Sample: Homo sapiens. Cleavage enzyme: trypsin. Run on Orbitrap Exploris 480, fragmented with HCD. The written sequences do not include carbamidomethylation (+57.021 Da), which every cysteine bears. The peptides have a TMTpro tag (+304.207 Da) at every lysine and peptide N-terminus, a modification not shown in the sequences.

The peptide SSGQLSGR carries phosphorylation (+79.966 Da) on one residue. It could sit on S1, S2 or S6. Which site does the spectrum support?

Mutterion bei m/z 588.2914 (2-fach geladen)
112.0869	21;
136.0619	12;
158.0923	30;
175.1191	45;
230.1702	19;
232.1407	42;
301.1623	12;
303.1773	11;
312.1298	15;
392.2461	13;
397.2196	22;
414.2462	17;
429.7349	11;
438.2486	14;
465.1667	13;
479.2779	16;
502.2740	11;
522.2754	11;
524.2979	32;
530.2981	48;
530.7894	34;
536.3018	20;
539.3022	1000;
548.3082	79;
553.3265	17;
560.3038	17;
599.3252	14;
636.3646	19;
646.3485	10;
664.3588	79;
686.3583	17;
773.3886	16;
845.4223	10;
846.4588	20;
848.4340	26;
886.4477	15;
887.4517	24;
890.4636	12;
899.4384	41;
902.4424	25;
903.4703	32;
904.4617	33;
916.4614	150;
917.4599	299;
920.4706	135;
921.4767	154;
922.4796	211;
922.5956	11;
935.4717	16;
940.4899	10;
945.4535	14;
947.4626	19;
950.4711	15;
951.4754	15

Agreement with b(2) at 479.2779, b(3) at 536.3018 and b(4) at 664.3588 is found for S6 but not for S2. Localization to S6 is in line with b(2) at 479.2779, b(3) at 536.3018 and b(4) at 664.3588; localization to S1 is not. Assigned site S6: SSGQLS[Phospho]GR.

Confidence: 99%
Peak labels: [(112.0869, "imm R-NH3"), (158.0923, "y(1)-NH3"), (175.1191, "y(1)"), (232.1407, "y(2)"), (301.1623, "y(3)-H3PO4"), (312.1298, "y(5)-NH3++"), (392.2461, "b(1)"), (414.2462, "y(4)-H3PO4"), (479.2779, "b(2)"), (536.3018, "b(3)"), (539.3022, "precursor-H3PO4++"), (599.3252, "y(6)-H3PO4"), (636.3646, "a(4)"), (646.3485, "b(4)-H2O"), (664.3588, "b(4)"), (686.3583, "y(7)-H3PO4"), (846.4588, "b(6)-H3PO4")]